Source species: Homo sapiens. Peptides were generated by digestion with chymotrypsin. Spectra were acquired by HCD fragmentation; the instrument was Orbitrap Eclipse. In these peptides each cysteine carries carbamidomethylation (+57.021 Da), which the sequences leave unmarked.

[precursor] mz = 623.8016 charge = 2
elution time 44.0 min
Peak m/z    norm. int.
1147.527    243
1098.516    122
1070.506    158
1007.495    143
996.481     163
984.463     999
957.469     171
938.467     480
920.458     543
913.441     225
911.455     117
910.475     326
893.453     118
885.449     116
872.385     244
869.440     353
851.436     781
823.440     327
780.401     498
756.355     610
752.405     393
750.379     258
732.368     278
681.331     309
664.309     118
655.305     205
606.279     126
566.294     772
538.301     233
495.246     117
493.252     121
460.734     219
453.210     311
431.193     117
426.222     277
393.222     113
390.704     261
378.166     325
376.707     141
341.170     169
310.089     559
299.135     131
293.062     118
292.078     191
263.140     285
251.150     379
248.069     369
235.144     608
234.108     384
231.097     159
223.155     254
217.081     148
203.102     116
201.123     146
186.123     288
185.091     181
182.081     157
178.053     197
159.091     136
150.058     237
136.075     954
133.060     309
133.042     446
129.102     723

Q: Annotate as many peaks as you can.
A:
y(8): 984.463
immonium Y: 136.075
y(6): 756.355
a(2): 235.144
y(7): 869.440
b(3): 378.166
b(2): 263.140
y(9): 1147.527
y(5): 655.305
y(1): 182.081

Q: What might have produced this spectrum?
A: VYDITSRETY
Assignment confidence: 0.99

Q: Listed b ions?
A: b2 and b3.

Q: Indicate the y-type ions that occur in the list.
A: y1, y5, y6, y7, y8 and y9.